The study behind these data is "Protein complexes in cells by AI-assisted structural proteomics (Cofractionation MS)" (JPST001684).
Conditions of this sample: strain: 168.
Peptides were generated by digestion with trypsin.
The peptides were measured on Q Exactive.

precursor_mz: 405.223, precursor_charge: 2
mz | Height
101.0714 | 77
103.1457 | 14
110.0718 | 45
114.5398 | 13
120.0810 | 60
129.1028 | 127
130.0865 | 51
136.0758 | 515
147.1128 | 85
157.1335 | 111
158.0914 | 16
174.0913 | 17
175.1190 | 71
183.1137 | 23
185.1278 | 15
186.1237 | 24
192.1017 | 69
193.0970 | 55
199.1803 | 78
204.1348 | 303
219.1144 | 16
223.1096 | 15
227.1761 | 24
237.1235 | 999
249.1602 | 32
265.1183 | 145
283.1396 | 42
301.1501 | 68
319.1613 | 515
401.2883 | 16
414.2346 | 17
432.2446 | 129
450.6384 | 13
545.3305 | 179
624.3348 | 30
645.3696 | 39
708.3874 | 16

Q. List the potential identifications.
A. TYLIN[Deamidated]GK
Confidence: almost certain, 99%
Next best: none close

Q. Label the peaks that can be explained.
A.
147.11  y1
204.13  y2
319.16  y3
432.24  y4
545.33  y5
708.39  y6
265.12  b2
129.10  y1-H2O
130.09  y1-NH3
186.12  y2-H2O
301.15  y3-H2O
414.23  y4-H2O
237.12  a2
199.18  internal LI-CO
227.18  internal LI
136.08  imm(Y)

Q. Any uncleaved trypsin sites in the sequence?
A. No.